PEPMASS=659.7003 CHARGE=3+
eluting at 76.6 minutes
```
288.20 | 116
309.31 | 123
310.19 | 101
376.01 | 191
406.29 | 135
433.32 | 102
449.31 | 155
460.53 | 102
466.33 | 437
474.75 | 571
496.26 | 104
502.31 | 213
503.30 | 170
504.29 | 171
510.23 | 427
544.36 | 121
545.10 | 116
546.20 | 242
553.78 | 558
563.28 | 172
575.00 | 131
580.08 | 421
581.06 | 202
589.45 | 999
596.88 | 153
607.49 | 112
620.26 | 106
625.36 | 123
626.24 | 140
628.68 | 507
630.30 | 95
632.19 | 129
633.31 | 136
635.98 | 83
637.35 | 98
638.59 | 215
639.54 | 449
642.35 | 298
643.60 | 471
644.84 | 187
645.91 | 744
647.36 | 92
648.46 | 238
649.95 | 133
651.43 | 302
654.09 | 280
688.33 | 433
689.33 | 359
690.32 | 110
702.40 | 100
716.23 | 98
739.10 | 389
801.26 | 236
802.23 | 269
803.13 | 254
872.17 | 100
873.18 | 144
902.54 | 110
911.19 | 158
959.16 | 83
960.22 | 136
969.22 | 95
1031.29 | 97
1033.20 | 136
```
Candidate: (tmt)-RVYAVEASAIWQQAR
Conf.: very strong, 98%
Also possible: none in contention
Share of listed intensity explained: 23%
Cleavages seen: 7 of 14
Species: Homo sapiens
Stretches of unproven order: R1-Y3, A4-E6, Q12-R15
Annotation: 502.31 y4, 688.33 y5, 801.26 y6, 648.46 b3, 474.75 b6++, 510.23 b7++, 553.78 b8++, 702.40 b4-NH3, 580.08 y10++ or b9-H2O++, 630.30 y11++ or b3-H2O

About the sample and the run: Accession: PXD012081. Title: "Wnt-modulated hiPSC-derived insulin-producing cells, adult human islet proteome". Biological source: Homo sapiens. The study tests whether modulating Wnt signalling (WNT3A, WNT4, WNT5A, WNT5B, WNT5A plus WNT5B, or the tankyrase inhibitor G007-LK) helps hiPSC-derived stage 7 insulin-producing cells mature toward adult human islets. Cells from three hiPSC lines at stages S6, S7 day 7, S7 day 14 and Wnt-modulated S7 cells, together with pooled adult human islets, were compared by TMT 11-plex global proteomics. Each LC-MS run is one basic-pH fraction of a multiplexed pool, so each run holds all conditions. Sample conditions: run type: fraction series; material: hiPSC-derived pancreatic endocrine cells and adult pancreatic islets (mixed in TMT pool); extract: basic pH reversed-phase peptide fraction. The peptides come from proteins digested with trypsin. Instrument: Orbitrap Fusion, CID. Fragment tolerance: 0.5 m/z.